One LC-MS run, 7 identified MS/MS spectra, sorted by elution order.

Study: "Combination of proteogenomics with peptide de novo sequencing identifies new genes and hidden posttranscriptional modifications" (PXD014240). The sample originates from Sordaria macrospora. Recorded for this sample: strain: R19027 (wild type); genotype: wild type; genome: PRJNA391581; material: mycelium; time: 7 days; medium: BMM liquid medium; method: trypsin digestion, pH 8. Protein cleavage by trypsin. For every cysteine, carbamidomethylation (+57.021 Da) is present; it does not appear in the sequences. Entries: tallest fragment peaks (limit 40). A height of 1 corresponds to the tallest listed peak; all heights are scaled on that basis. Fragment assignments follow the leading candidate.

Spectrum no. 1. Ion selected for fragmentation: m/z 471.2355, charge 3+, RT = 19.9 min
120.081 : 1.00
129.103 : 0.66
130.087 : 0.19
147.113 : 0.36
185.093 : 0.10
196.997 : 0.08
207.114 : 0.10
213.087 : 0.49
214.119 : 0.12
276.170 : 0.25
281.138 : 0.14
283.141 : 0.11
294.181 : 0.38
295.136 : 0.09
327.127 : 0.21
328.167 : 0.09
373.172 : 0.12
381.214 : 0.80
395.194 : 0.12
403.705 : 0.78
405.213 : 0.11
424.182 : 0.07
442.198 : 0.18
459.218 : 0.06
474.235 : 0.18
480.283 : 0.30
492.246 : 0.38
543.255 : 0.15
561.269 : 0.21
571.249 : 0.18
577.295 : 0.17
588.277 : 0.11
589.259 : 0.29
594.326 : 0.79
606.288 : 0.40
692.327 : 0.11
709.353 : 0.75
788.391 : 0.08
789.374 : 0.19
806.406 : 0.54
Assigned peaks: 147.11: y1 +K | 294.18: y2 +F | 381.21: y3 +S | 480.28: y4 +V | 594.33: y5 +N | 709.35: y6 +D | 806.41: y7 +P | 403.71: y7^2+ | 276.17: b2 +FK | 405.21: b3 +E | 492.25: b4 +S | 606.29: b5 +N | 129.10: y1-18 | 130.09: y1-17 | 577.30: y5-17 | 692.33: y6-17 | 788.39: y7-18 | 789.37: y7-17 | 395.19: y7-17^2+ | 474.24: b4-18 | 588.28: b5-18 | 589.26: b5-17 | 295.14: b5-17^2+ | 185.09: PD-28 internal | 213.09: PD internal | 214.12: NV internal | 327.13: NPD internal | 459.22: KESN internal | 120.08: immonium F
ID: FKESNPDNVSFK, 99%
Error: +4.8 ppm
Matched intensity: 88%
Backbone bonds with an ion: 10 of 11
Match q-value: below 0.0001
From protein: HMA domain-containing protein (SMACR_08246, A0A8S8ZQ87)

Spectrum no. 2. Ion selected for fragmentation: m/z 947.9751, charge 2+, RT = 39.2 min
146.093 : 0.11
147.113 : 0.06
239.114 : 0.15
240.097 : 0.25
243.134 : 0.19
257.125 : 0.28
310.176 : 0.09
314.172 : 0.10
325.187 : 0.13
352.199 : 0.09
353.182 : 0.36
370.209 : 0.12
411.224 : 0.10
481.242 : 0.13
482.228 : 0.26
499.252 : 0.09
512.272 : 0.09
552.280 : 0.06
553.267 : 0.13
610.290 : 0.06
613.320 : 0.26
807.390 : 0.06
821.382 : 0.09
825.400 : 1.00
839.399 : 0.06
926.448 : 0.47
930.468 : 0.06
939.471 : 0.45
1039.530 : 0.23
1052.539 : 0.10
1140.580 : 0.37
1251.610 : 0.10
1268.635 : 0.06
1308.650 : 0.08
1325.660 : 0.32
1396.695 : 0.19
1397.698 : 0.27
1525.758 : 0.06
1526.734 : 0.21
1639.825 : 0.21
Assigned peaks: 147.11: y1 +K | 310.18: y2 +Y | 411.22: y3 +T | 512.27: y4 +T | 613.32: y5 +T | 825.40: y7 +PD | 926.45: y8 +T | 1039.53: y9 +L | 1140.58: y10 +T | 1268.64: y11 +Q | 1325.66: y12 +G | 1396.70: y13 +A | 257.13: b2 +QQ | 370.21: b3 +L | 499.25: b4 +E | 807.39: y7-18 | 1251.61: y11-17 | 239.11: b2-18 | 240.10: b2-17 | 352.20: b3-18 | 353.18: b3-17 | 481.24: b4-18 | 482.23: b4-17 | 552.28: b5-18 | 553.27: b5-17 | 1052.54: b10-18 | 243.13: LE internal | 314.17: LEA internal | 1397.70: y13 13C
ID: QQLEAGQTLTPDTTTYK, 99%
Error: +1.9 ppm
Matched intensity: 80%
Backbone bonds with an ion: 14 of 16
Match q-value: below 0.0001
From protein: Glutamate-rich WD repeat-containing protein 1 (SMACR_07858, A0A8S8ZCW4)

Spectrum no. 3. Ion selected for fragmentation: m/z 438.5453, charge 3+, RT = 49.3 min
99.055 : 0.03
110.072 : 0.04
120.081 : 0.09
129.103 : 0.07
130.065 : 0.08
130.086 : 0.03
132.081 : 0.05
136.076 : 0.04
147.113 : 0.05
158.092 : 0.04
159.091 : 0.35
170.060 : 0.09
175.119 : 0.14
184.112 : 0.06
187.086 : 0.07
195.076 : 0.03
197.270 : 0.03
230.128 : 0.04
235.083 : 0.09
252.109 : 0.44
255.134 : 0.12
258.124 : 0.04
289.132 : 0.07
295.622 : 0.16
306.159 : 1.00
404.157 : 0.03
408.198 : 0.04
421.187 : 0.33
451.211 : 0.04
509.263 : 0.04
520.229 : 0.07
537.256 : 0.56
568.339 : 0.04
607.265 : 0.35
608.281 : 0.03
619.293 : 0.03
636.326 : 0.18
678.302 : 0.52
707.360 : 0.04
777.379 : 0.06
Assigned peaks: 175.12: y1 +R | 306.16: y2 +M | 421.19: y3 +D | 607.27: y4 +W | 678.30: y5 +A | 777.38: y6 +V | 252.11: b2 +NH | 537.26: b4 +WV | 636.33: b5 +V | 707.36: b6 +A | 158.09: y1-17 | 289.13: y2-17 | 404.16: y3-17 | 295.62: y4-17^2+ | 235.08: b2-17 | 520.23: b4-17 | 619.29: b5-17 | 509.26: a4 | 230.13: AW-28 internal | 258.12: AW internal | 110.07: immonium H | 159.09: immonium W
ID: NHWVVAWDMR, 99%
Error: +0.4 ppm
Matched intensity: 82%
Backbone bonds with an ion: 7 of 9
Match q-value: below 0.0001
From protein: AB hydrolase-1 domain-containing protein (SMACR_09322, A0A8S8ZMF7)

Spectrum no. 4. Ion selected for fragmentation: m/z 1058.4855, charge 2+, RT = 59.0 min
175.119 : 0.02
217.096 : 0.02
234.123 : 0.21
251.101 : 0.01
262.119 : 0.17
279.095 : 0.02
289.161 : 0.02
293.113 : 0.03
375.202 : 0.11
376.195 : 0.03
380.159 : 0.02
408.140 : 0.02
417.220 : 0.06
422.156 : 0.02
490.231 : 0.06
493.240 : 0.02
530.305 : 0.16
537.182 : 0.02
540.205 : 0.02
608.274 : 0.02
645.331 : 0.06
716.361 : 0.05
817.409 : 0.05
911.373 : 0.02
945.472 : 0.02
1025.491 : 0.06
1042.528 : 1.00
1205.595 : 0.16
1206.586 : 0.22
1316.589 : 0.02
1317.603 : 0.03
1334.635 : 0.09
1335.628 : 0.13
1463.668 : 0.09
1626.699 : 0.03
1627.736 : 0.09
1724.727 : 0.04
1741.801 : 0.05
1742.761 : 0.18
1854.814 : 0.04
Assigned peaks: 175.12: y1 +R | 289.16: y2 +N | 417.22: y3 +Q | 530.31: y4 +I | 645.33: y5 +D | 716.36: y6 +A | 817.41: y7 +T | 945.47: y8 +Q | 1042.53: y9 +P | 1205.60: y10 +Y | 1334.64: y11 +E | 1463.67: y12 +E | 262.12: b2 +NF | 375.20: b3 +I | 490.23: b4 +D | 911.37: b7 +YEE | 1025.49: y9-17 | 1317.60: y11-17 | 1724.73: y14-17 | 234.12: a2 | 251.10: DY-28 internal | 279.10: DY internal | 293.11: YE internal | 408.14: DYE internal | 422.16: YEE internal | 537.18: DYEE internal | 1335.63: y11 13C
ID: NFIDYEEYPQTADIQNR, 99%
Error: +0.9 ppm
Matched intensity: 78%
Backbone bonds with an ion: 15 of 16
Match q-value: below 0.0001
From protein: Glutamate decarboxylase (SMACR_12755, A0A8S8ZNC3)

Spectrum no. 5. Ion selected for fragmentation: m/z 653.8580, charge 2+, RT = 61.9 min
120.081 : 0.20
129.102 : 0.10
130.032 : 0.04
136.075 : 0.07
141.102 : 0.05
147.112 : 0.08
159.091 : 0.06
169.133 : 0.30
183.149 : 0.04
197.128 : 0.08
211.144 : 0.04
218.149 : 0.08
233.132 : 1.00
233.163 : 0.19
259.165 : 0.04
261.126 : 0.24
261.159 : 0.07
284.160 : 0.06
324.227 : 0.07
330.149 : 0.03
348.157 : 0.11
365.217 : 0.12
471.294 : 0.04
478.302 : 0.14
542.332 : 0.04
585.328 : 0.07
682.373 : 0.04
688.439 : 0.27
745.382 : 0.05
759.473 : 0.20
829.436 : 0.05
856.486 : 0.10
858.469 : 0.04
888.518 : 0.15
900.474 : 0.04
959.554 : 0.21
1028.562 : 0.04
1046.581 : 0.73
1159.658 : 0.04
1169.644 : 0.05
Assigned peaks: 147.11: y1 +K | 218.15: y2 +A | 365.22: y3 +F | 478.30: y4 +L | 688.44: y6 +PI | 759.47: y7 +A | 888.52: y8 +E | 959.55: y9 +A | 1046.58: y10 +S | 261.13: b2 +M(+15.99)I | 348.16: b3 +S | 129.10: y1-18 | 197.13: b2-64 | 284.16: b3-64 | 330.15: b3-18 | 233.13: a2 | 183.15: PI-28 internal | 211.14: PI internal | 233.16: LF-28 internal | 261.16: LF internal | 324.23: PIL internal | 471.29: PILF internal | 542.33: PILFA internal | 120.08: immonium F
ID: M(+15.99)ISAEAPILFAK, 99%
Error: +0.9 ppm
Matched intensity: 80%
Backbone bonds with an ion: 9 of 11
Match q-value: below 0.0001
From protein: Core Histone H2A/H2B/H3 domain-containing protein (SMACR_08084, A0A8S8ZPE6)

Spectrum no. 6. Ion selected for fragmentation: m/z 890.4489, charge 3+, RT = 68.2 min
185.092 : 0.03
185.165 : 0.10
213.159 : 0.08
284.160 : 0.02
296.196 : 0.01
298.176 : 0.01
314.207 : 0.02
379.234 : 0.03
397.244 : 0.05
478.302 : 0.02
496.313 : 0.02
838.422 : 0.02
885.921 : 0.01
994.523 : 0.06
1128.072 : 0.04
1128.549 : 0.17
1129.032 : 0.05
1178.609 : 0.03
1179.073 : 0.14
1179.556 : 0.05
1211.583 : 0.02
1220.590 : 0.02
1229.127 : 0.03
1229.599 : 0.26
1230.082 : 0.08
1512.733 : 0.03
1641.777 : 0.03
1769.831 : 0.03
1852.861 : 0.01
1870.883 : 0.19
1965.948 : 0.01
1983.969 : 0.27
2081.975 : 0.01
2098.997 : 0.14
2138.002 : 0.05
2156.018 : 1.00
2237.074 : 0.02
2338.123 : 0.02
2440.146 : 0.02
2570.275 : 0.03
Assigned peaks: 838.42: y6 | 994.52: y7 +R | 1512.73: y11 | 1641.78: y12 +E | 1769.83: y13 +Q | 1870.88: y14 +T | 1983.97: y15 +I | 2099.00: y16 +D | 2156.02: y17 +G | 2570.28: y21 | 213.16: b2 +VL | 314.21: b3 +T | 1220.59: y9-17 | 1852.86: y14-18 | 1965.95: y15-18 | 2081.98: y16-17 | 2138.00: y17-18 | 2237.07: y18-18 | 2338.12: y19-18 | 2440.15: y20-17 | 296.20: b3-18 | 397.24: b4-18 | 496.31: b5-18 | 185.17: a2
ID: VLTTVGDITQEQFQDRYNWISR, 99%
Error: +0.1 ppm
Matched intensity: 69%
Backbone bonds with an ion: 12 of 21
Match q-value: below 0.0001
From protein: Glucosamine 6-phosphate N-acetyltransferase (SMACR_06815, A0A8S8ZI87)

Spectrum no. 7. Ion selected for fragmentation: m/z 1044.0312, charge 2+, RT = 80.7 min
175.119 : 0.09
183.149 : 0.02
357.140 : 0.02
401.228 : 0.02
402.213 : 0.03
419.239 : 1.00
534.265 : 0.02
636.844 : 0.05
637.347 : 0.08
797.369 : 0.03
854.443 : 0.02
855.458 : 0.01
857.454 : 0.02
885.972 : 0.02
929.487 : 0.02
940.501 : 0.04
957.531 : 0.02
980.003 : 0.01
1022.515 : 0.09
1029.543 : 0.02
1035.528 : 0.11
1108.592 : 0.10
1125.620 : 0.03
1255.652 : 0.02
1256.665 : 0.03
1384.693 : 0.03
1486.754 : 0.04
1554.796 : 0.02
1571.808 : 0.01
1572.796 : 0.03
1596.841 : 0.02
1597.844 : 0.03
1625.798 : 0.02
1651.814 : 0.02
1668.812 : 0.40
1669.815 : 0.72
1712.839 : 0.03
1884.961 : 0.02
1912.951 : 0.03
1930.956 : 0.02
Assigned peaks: 175.12: y1 +R | 419.24: y3 +PF | 534.27: y4 +D | 957.53: y8 | 1125.62: y10 +PA | 636.84: y11^2+ +F | 1668.81: b16 | 1912.95: b18 +PF | 401.23: y3-18 | 402.21: y3-17 | 940.50: y8-17 | 1108.59: y10-17 | 1255.65: y11-17 | 1384.69: y12-17 | 1597.84: y14-18 | 357.14: b4-18 | 797.37: b8-18 | 1651.81: b16-17 | 1035.53: precursor-17^2+ | 637.35: y11^2+ 13C | 1669.82: b16 13C
ID: (+42.01)-STSGPITEFPAPGLRDPFR, 90%
Error: -0.2 ppm
Matched intensity: 86%
Backbone bonds with an ion: 6 of 18
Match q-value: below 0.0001
From protein: Cupin type-2 domain-containing protein (SMACR_00526, A0A8S9A5J4)